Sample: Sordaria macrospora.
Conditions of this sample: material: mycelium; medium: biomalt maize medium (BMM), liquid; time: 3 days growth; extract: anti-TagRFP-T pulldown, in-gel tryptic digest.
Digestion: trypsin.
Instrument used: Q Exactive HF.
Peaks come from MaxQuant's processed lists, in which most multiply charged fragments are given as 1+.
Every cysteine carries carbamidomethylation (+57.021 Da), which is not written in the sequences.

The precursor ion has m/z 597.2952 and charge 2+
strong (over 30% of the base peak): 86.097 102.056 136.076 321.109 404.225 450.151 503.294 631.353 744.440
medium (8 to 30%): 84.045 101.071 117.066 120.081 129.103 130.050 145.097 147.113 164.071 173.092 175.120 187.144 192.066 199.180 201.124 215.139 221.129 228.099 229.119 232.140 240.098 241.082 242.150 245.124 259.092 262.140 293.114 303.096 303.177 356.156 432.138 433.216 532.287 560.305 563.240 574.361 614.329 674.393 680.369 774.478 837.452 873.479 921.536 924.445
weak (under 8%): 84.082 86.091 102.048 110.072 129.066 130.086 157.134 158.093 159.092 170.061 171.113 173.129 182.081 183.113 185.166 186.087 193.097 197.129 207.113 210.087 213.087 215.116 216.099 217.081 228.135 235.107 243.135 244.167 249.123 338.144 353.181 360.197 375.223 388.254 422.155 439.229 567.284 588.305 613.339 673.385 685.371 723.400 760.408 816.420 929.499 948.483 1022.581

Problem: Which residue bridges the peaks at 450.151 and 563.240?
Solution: Here the gap is 113.089, a match for leucine or isoleucine (L/I) with its residue mass of 113.084.

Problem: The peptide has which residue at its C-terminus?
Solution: Arginine (R)

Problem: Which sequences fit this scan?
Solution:
#1 (fo)-YEELQVTAGR, 90%

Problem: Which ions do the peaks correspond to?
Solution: 175.120 (y1) | 232.140 (y2) | 303.177 (y3) | 404.225 (y4) | 503.294 (y5) | 631.353 (y6) | 744.440 (y7) | 873.479 (y8) | 192.066 (b1) | 321.109 (b2) | 450.151 (b3) | 563.240 (b4) | 158.093 (y1-NH3) | 215.116 (y2-NH3) | 613.339 (y6-H2O) | 614.329 (y6-NH3) | 303.096 (b2-H2O) | 432.138 (b3-H2O) | 164.071 (a1) | 293.114 (a2) | 422.155 (a3) | 129.066 (int(AG)) | 145.097 (int(TA-CO)) | 173.092 (int(TA)) | 173.129 (int(VT-CO)) | 183.113 (int(VT-H2O)) | 201.124 (int(VT)) | 215.139 (int(EL-CO)) | 228.135 (int(QV)) | 241.082 (int(EE-H2O)) | 242.150 (int(LQ)) | 243.135 (int(EL)) | 259.092 (int(EE)) | 84.045 (immonium E-H2O) | 86.097 (immonium L/I) | 101.071 (immonium Q) | 102.056 (immonium E) | 136.076 (immonium Y)

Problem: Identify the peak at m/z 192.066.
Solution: The signal at m/z 192.066 is annotated b1: the first residue (Y), charge 1+.

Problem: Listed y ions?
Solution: y1, y2, y3, y4, y5, y6, y7 and y8.

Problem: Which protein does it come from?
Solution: Keratin, type II cytoskeletal 6A (KRT6A, P02538, Homo sapiens), residues 360 to 369.